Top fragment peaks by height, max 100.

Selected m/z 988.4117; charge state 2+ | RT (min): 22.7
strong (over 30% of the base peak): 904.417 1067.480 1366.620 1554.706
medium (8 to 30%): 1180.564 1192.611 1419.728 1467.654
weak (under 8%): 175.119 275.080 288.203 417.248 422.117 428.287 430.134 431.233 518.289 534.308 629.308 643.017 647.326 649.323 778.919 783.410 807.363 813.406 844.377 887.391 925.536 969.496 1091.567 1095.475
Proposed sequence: NC(+57.02)M(+15.99)STGELYPC(+57.02)ETELR
Confidence: confident
Next best: none
Chemical formula: C79H126N22O31S3
Mass error: -1.7 ppm
Bond coverage: 12 of 15
From protein: 3-isopropylmalate dehydratase (A6XGU6)
Position in protein: 108-123
Precursor neutral mass: 1974.809 Da
Residues the ladder does not order: N1-C2, S4-T5, G6-E7
Assignments: 175.119 y1 | 275.080 b2 | 288.203 y2 | 417.248 y3 | 422.117 b3 | 518.289 y4 | 647.326 y5 | 807.363 y6 | 887.391 y7-NH3 | 904.417 y7 | 1067.480 y8 | 1180.564 y9 | 1366.620 y11 | 1554.706 y13

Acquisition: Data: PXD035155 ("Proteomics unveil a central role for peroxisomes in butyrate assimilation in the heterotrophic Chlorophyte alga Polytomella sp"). In terms of species, the sample is from Polytomella sp. SAG 198.80. Sample details: strain: SAG 198.80; material: cells; medium: HAP medium with acetate (1 gC/L); time: exponential growth phase. Protease for the digest: trypsin. MS instrument: Q Exactive HF.